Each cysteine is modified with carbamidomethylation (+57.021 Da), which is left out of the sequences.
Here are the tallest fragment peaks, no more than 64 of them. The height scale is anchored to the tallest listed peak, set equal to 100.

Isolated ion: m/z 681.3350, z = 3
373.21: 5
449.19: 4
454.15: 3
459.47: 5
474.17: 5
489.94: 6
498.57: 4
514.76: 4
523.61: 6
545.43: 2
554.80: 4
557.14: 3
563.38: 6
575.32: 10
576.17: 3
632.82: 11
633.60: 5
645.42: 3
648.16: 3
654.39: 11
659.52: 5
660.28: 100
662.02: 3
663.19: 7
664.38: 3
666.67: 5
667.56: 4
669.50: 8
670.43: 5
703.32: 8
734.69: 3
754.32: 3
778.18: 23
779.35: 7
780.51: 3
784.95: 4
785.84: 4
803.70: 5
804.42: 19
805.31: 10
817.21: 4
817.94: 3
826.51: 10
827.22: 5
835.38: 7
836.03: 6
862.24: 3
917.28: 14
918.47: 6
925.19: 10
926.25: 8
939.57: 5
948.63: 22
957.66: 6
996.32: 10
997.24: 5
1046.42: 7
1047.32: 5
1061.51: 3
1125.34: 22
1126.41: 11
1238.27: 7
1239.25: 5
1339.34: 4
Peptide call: RNM[Oxidation]TGSDFAEITKTTPEK
Probability: 99%
PTMs: oxidation on M3
Calculated mass: 2040.9786 Da
Matched intensity: 46%
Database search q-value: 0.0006
Protein match: Large ribosomal subunit protein uL2 (rplB, A0A2T5IPC1)
Precursor neutral mass: 2040.983 Da
Order taken from the database: R1-S6, P16-E17
Peaks accounted for:
ion	m/z
y4	474.17
y5 +T	575.32
y6 +K	703.32
y7 +T	804.42
y8 +I	917.28
y9 +E	1046.42
b6	663.19
b7 +D	778.18
b8 +F	925.19
b9 +A	996.32
b9++	498.57
b10 +E	1125.34
b14++	784.95
b15++ +T	835.38
b17++ +PE	948.63
b15-H2O++	826.51
y11++ or b17+++	632.82
b6 iso1	664.38
b7 iso1	779.35
y7 iso1	805.31
y8 iso1	918.47
b9 iso1	997.24
y9 iso1	1047.32
b10 iso1	1126.41

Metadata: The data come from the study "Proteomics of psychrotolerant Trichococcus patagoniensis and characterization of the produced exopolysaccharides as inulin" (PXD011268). Species sampled: Trichococcus patagoniensis. Sample details: strain: DSM 18806T; material: cells; treatment: growth at 30 °C; extract: French press lysate, in-gel tryptic digest; fraction: gel slice c. Protease for the digest: trypsin. The fragmentation method was CID, and the measurements were made on LTQ Orbitrap. Fragments were measured at unit resolution, so match them within 0.5 m/z.